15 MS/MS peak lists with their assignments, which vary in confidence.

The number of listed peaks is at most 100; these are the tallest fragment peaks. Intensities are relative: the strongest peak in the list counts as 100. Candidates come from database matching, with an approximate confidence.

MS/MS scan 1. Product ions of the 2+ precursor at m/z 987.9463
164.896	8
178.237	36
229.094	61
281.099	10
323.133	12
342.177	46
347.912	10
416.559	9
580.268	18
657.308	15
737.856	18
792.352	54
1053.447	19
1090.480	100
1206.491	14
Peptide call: NNIWELDPSNPDNN(deam)GFK (75%) or NNIWELDPSNPDN(deam)NGFK (15%)
The peaks do not settle the modification site.
Marked peaks (first sequence): 229.09 (b2), 342.18 (b3), 580.27 (y5), 792.35 (y7), 1090.48 (y10)

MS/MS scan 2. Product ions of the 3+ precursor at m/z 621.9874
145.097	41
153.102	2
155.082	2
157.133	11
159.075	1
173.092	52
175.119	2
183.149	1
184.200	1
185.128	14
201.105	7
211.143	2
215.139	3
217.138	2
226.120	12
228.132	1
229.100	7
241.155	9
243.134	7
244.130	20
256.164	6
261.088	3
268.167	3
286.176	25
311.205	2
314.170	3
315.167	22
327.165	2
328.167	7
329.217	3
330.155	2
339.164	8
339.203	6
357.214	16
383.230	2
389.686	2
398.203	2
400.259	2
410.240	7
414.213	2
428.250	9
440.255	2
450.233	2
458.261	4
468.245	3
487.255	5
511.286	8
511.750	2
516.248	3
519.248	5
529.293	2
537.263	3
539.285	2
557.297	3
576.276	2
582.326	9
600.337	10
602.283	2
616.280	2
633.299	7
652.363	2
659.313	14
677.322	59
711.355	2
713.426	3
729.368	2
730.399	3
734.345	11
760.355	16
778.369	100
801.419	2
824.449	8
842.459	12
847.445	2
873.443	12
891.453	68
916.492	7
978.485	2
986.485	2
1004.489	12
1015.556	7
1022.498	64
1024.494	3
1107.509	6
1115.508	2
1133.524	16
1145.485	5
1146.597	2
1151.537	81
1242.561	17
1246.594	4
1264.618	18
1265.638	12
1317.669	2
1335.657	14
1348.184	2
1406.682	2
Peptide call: TAIATAAIEMLTGT(-h2o)SSTSR (65%) or TAIATAAIEMLTGTS(-h2o)STSR (10%) or TAIATAAIEMLTGTSST(-h2o)SR (5%)
The peaks do not settle the modification site.
Marked peaks (first sequence): 145.10 (a2), 155.08 (b2-H2O), 157.13 (AI-CO internal), 159.08 (TG internal), 173.09 (b2), 175.12 (y1), 185.13 (AI internal), 215.14 (LT internal), 226.12 (ATA-H2O internal), 243.13 (IE internal), 244.13 (ATA internal), 256.16 (AIA internal), 261.09 (EM internal), 268.17 (b3-H2O), 286.18 (b3), 314.17 (AIE internal), 315.17 (ATAA internal), 329.22 (a4), 339.16 (y7(2+)), 339.20 (b4-H2O), 357.21 (b4), 389.69 (y8(2+)), 440.26 (b5-H2O), 450.23 (y4), 458.26 (b5), 487.26 (IEML internal), 511.29 (b6-H2O), 511.75 (y10(2+)), 519.25 (y5-H2O), 529.29 (b6), 537.26 (y5), 576.28 (y11(2+)), 582.33 (b7-H2O), 600.34 (b7), 602.28 (y6-H2O), 659.31 (y7-H2O), 677.32 (y7), 713.43 (b8), 760.36 (y8-H2O), 778.37 (y8), 824.45 (b9-H2O), 842.46 (b9), 873.44 (y9-H2O), 891.45 (y9), 1004.49 (y10-H2O), 1022.50 (y10), 1133.52 (y11-H2O), 1151.54 (y11), 1264.62 (y12), 1335.66 (y13), 1406.68 (y14)

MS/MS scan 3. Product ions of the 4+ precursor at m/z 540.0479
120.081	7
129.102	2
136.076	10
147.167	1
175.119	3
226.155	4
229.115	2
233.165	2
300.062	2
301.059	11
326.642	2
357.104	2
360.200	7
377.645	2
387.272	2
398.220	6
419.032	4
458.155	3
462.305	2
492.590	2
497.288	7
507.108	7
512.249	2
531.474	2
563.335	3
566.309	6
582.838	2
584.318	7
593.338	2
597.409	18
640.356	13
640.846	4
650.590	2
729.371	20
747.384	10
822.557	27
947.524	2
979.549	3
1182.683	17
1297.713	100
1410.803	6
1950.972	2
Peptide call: FIHVSYLN(deam)GSDTPKPLVLR (90%)
Marked peaks: 120.08 (immonium F), 136.08 (immonium Y), 175.12 (y1), 226.16 (PK internal), 233.17 (a2), 387.27 (y3), 398.22 (b3), 462.31 (y8(2+)), 497.29 (b4), 563.34 (y10(2+)), 566.31 (b5-H2O), 582.84 (y11-H2O(2+)), 584.32 (b5), 597.41 (y5), 640.36 (y12-H2O(2+)), 640.85 (y12-NH3(2+)), 729.37 (b6-H2O), 747.38 (b6), 822.56 (y7), 1182.68 (y11), 1297.71 (y12), 1410.80 (y13)

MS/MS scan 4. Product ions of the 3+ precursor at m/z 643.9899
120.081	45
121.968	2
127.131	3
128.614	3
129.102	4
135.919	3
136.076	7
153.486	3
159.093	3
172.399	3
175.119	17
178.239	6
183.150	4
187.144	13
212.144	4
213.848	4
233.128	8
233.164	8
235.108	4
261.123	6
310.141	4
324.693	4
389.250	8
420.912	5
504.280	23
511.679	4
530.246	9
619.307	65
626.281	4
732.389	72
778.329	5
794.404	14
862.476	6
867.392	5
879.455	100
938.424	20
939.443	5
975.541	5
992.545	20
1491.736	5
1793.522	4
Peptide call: LDNPPN(deam)GSAALFIDDTLR (90%)
Marked peaks: 120.08 (immonium F), 175.12 (y1), 310.14 (PPN(deam) internal), 389.25 (y3), 504.28 (y4), 619.31 (y5), 732.39 (y6), 778.33 (b8-H2O), 794.40 (y15(2+)), 867.39 (b9), 879.46 (y7), 938.42 (b10), 992.55 (y8)

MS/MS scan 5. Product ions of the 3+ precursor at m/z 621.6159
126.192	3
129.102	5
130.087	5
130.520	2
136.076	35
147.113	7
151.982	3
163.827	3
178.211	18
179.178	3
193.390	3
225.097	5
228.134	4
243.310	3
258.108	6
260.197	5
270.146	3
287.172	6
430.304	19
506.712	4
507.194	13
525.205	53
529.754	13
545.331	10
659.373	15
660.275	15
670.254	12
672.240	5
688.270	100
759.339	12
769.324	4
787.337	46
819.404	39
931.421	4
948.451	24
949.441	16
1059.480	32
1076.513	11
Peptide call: HSQGDYVQEC(cam)NN(deam)GLIK (98%)
Marked peaks: 129.10 (y1-H2O), 130.09 (y1-NH3), 136.08 (immonium Y), 147.11 (y1), 225.10 (b2), 228.13 (VQ internal), 258.11 (QE internal), 260.20 (y2), 430.30 (y4), 507.19 (b5-H2O), 525.21 (b5), 529.75 (y9-H2O(2+)), 545.33 (y5), 659.37 (y6), 660.28 (a6), 670.25 (b6-H2O), 688.27 (b6), 759.34 (a7), 769.32 (b7-H2O), 787.34 (b7), 819.40 (y7), 931.42 (y8-NH3), 948.45 (y8), 1059.48 (y9-NH3), 1076.51 (y9)

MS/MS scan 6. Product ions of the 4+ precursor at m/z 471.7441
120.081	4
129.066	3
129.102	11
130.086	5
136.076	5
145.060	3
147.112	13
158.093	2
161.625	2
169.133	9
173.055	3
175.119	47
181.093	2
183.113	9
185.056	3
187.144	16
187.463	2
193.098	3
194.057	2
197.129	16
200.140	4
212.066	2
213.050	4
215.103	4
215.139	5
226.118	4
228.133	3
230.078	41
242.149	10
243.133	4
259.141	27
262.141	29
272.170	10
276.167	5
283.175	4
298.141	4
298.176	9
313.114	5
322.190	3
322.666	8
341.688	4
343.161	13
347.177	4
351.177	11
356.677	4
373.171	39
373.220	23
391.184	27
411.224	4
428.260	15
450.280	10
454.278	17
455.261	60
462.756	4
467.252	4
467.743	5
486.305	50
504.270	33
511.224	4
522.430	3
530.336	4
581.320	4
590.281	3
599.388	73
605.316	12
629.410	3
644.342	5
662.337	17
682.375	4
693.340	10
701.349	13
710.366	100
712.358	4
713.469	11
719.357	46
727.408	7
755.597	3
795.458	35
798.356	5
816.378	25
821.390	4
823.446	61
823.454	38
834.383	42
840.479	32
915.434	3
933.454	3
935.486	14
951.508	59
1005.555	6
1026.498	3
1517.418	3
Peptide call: KAHIMEIQVN(deam)GGTIEDK (90%)
Marked peaks: 129.10 (y1-H2O), 130.09 (y1-NH3), 145.06 (N(deam)G-CO internal), 147.11 (y1), 173.06 (N(deam)G internal), 183.11 (b2-NH3), 187.14 (TI-CO internal), 197.13 (TI-H2O internal), 200.14 (b2), 215.10 (VN(deam) internal), 215.14 (TI internal), 228.13 (QV internal), 230.08 (N(deam)GG internal), 242.15 (IQ internal), 243.13 (EI internal), 262.14 (y2), 322.19 (AHI internal), 322.67 (y6-H2O(2+)), 343.16 (QVN(deam) internal), 347.18 (b6-NH3(2+)), 351.18 (y7-H2O(2+)), 373.17 (y3-H2O), 391.18 (y3), 450.28 (b4), 467.25 (b8-H2O(2+)), 467.74 (b8-NH3(2+)), 504.27 (y4), 581.32 (b5), 605.32 (y5), 662.34 (y6), 682.38 (a6), 693.34 (b6-NH3), 701.35 (y7-H2O), 710.37 (b6), 719.36 (y7), 795.46 (a7), 816.38 (y8-H2O), 823.45 (b7), 834.38 (y8), 915.43 (y9-H2O), 933.45 (y9), 951.51 (b8)

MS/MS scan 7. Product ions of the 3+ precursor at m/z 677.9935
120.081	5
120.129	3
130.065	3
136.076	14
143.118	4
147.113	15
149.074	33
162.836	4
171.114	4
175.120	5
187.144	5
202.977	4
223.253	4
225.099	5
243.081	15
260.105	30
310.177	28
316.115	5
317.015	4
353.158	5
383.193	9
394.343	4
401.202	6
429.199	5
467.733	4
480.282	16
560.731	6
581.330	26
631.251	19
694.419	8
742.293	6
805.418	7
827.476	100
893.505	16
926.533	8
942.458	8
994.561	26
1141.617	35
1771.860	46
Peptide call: MQYDSHQFTAQITGIYK as its M+1 isotope (99%)
Marked peaks: 120.08 (immonium F), 136.08 (immonium Y), 143.12 (GI-CO internal), 147.11 (y1), 171.11 (GI internal), 225.10 (SH internal), 243.08 (b2-NH3), 260.11 (b2), 310.18 (y2), 353.16 (SHQ internal), 480.28 (y4), 560.73 (b9-H2O(2+)), 581.33 (y5), 694.42 (y6), 893.51 (y8), 994.56 (y9), 1141.62 (y10), 1771.86 (y15)

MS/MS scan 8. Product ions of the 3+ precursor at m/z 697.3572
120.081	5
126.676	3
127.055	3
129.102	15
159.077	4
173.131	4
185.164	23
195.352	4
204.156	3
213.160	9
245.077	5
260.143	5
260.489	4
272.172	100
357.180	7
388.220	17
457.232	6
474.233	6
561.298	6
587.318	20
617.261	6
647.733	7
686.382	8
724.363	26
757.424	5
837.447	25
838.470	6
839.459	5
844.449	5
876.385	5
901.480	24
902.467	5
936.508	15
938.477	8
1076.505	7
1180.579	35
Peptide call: MKPN(deam)AFADISLGSAVISDPR (90%)
Marked peaks: 120.08 (immonium F), 159.08 (SA internal), 185.16 (VI-CO internal), 213.16 (VI internal), 260.14 (b2), 272.17 (y2), 474.23 (y4), 587.32 (y5), 617.26 (PN(deam)AFAD internal), 686.38 (y6), 757.42 (y7), 844.45 (y8), 876.39 (b8), 901.48 (y9), 1076.51 (b10)

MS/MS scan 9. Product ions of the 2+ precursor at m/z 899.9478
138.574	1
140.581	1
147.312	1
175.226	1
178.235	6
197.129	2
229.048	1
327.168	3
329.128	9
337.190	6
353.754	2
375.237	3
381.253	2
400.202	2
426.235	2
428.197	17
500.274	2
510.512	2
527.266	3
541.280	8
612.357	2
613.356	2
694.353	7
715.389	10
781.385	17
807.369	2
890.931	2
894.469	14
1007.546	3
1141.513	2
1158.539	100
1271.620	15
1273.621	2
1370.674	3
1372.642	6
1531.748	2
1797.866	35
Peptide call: VPAC(cam)VLPC(cam)GEPALVC(cam)R as its M+1 isotope (90%)
Marked peaks: 197.13 (b2), 329.13 (PAC(cam) internal), 400.20 (a4), 428.20 (b4), 527.27 (b5), 541.28 (PAC(cam)VL internal), 715.39 (y6), 890.93 (parent-NH3(2+)), 1141.51 (y10-NH3), 1158.54 (y10), 1271.62 (y11), 1370.67 (y12)

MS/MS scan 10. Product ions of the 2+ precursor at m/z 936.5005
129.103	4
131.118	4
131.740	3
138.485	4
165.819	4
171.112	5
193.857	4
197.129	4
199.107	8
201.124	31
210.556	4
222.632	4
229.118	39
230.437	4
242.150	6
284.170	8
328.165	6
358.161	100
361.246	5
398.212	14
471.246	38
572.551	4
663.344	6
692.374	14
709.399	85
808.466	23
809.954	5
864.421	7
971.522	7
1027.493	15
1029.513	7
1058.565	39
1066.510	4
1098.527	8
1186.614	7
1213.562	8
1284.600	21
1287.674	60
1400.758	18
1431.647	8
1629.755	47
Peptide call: DIEIITQSYVPTINHK as its M+1 isotope (99%)
Marked peaks: 129.10 (y1-H2O), 171.11 (PT-CO internal), 197.13 (VP internal), 199.11 (PT internal), 201.12 (a2), 229.12 (b2), 284.17 (y2), 358.16 (b3), 398.21 (y3), 471.25 (b4), 692.37 (y6-NH3), 709.40 (y6), 808.47 (y7), 971.52 (y8), 1058.57 (y9), 1186.61 (y10), 1287.67 (y11), 1400.76 (y12)

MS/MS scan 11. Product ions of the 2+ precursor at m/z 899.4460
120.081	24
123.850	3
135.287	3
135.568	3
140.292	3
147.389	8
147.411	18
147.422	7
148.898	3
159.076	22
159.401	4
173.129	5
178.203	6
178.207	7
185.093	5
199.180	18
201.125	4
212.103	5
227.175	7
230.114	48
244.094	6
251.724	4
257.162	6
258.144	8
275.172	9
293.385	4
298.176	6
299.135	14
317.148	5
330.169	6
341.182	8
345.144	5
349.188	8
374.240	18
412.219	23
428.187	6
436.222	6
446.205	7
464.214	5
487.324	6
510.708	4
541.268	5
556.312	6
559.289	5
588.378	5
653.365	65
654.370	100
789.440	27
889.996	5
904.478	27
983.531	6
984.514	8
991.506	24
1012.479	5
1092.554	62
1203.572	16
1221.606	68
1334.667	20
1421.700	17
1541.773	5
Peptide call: TGAFSIETSN(deam)SNTLVQK (95%)
Marked peaks: 120.08 (immonium F), 159.08 (b2), 173.13 (SI-CO internal), 201.13 (SI internal), 212.10 (b3-H2O), 230.11 (b3), 257.16 (y2-H2O), 258.14 (y2-NH3), 275.17 (y2), 330.17 (SIE internal), 374.24 (y3), 436.22 (a5), 446.21 (b5-H2O), 464.21 (b5), 487.32 (y4), 559.29 (b6-H2O), 588.38 (y5), 789.44 (y7), 904.48 (y8), 991.51 (y9), 1092.55 (y10), 1203.57 (y11-H2O), 1221.61 (y11), 1334.67 (y12), 1421.70 (y13)

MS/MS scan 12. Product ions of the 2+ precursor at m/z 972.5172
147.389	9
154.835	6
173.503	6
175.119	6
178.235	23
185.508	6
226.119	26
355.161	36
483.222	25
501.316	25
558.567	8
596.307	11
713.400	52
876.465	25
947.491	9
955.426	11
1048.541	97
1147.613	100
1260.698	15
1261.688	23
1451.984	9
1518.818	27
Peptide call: LSPQEQIVTAYPDVQVR as its M+1 isotope (99%)
Marked peaks: 175.12 (y1), 226.12 (PQ internal), 355.16 (PQE internal), 483.22 (PQEQ internal), 501.32 (y4), 596.31 (PQEQI internal), 713.40 (y6), 876.47 (y7), 947.49 (y8), 1048.54 (y9), 1147.61 (y10), 1260.70 (y11)

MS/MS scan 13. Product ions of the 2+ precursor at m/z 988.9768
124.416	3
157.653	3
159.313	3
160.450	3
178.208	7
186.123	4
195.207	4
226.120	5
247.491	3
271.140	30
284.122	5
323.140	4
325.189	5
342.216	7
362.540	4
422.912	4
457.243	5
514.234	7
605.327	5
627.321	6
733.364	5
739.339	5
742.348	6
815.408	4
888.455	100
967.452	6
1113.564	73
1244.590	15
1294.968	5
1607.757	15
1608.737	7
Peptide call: VGNVSFEMPQPGEMVIDK (90%)
Marked peaks: 226.12 (PQ internal), 271.14 (b3), 457.24 (b5), 514.23 (PGEMV internal), 605.33 (y5), 627.32 (PGEMVI internal), 733.36 (b7), 888.46 (y8), 1113.56 (y10), 1244.59 (y11), 1607.76 (y14)

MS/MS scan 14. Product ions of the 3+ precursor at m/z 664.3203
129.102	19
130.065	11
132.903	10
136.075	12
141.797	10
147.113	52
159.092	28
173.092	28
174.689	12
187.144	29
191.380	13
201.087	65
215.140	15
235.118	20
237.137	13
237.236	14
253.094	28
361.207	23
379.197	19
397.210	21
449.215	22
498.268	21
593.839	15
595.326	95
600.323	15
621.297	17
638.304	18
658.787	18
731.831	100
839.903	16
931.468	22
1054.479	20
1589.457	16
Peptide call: EAITIHDEYWHPHVDK as its M+1 isotope (90%)
Marked peaks: 129.10 (y1-H2O), 136.08 (immonium Y), 147.11 (y1), 159.09 (immonium W), 173.09 (a2), 187.14 (IT-CO internal), 201.09 (b2), 215.14 (IT internal), 235.12 (HP internal), 237.14 (HV internal), 253.09 (HD internal), 361.21 (y3), 397.21 (b4-H2O), 449.22 (PHVD internal), 498.27 (y4), 595.33 (y5), 731.83 (y11(2+)), 1054.48 (b9-H2O)

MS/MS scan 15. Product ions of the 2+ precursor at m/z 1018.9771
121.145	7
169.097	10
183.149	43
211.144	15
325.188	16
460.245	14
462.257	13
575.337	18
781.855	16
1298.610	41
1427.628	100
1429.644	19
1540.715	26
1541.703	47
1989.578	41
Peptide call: GDGGPILESN(deam)DMFQLSDIK (75%) or GDGGPILESNDMFQ(deam)LSDIK (10%)
The peaks do not settle the modification site.
Marked peaks (first sequence): 183.15 (PI-CO internal), 211.14 (PI internal), 325.19 (GGPI internal), 462.26 (y4), 575.34 (y5), 1298.61 (y11), 1427.63 (y12), 1540.72 (y13)

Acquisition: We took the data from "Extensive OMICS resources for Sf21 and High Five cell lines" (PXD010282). The study covers Spodoptera frugiperda and Trichoplusia ni. The protein sample was treated with trypsin for digestion. Where isotope peaks gave a fragment's charge, it was converted to its singly charged m/z.